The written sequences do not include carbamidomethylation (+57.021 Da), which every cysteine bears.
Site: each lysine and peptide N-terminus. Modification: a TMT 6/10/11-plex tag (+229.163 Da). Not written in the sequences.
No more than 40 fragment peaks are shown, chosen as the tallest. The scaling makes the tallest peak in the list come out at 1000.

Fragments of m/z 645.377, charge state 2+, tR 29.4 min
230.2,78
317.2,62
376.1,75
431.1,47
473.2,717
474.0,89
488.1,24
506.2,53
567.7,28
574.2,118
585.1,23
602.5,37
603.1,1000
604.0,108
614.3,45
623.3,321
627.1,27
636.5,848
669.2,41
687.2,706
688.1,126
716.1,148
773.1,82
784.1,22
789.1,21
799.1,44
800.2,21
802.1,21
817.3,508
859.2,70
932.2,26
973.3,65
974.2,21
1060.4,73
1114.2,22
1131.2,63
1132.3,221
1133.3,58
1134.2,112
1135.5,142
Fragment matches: 376.1 is y1 +K; 473.2 is y2 +P; 574.2 is y3 +T; 687.2 is y4 +L; 973.3 is y7 +NGD; 431.1 is b2 +SN; 488.1 is b3 +G; 603.1 is b4 +D; 716.1 is b5 +L; 817.3 is b6 +T; 669.2 is y4-H2O; 585.1 is b4-H2O; 636.5 is p-H2O++; 474.0 is y2 isotope; 604.0 is b4 isotope; 688.1 is y4 isotope; 974.2 is y7 isotope
Leading candidate: SNGDLTPK
Confidence: 99%
Not ruled out: none
Elemental formula: C50[13C]8H98N12[15N]2O18
Monoisotopic mass: 1288.7393 Da
Intensity explained: 74%
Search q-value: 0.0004
Source protein: MARCKS-related protein (Marcksl1, P28667)
Organism: Mus musculus
Precursor neutral mass: 1288.739 Da
Order not shown by the fragments: none

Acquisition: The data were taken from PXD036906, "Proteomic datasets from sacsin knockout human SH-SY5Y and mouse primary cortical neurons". The sample material stems from Mus musculus. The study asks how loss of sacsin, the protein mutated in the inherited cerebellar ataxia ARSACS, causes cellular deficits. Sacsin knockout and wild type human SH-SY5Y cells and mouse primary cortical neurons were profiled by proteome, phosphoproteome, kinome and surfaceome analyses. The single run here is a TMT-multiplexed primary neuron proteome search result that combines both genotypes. The proteins were cleaved with trypsin. Fragmentation technique: CID. MS2 resolution: low (0.5 m/z tolerance).